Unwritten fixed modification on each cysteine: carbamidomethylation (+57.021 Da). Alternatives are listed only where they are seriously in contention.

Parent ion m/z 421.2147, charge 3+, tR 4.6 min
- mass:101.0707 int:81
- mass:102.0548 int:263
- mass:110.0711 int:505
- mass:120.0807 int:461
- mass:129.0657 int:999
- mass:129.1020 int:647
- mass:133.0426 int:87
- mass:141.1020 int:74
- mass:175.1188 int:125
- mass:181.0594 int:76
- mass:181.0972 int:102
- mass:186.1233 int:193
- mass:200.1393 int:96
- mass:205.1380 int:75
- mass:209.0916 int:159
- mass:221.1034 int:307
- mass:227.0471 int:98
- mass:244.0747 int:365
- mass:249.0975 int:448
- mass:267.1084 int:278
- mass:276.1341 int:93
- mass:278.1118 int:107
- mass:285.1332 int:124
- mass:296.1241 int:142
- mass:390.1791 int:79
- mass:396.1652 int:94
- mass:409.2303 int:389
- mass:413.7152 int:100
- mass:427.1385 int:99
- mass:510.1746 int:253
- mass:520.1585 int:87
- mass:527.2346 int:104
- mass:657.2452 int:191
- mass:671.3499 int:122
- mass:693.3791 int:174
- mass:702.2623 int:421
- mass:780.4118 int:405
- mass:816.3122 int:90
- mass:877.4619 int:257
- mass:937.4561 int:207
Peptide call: EPSAPSGNLPHR (fairly confident)
Modifications: none; Molecular formula: C53H84N18O18; Intensity explained: 27%; Bonds covered: 5 of 11; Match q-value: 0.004
Fragment matches: 102.0548 a1, 110.0711 immonium H, 175.1188 y1, 209.0916 b2-H2O, 296.1241 b3-H2O, 409.2303 y3, 693.3791 y6, 780.4118 y7, 877.4619 y8

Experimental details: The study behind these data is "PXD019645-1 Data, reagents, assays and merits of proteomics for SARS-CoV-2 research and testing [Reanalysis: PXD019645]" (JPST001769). Protein cleavage by trypsin. MS/MS acquired on Orbitrap Fusion Lumos.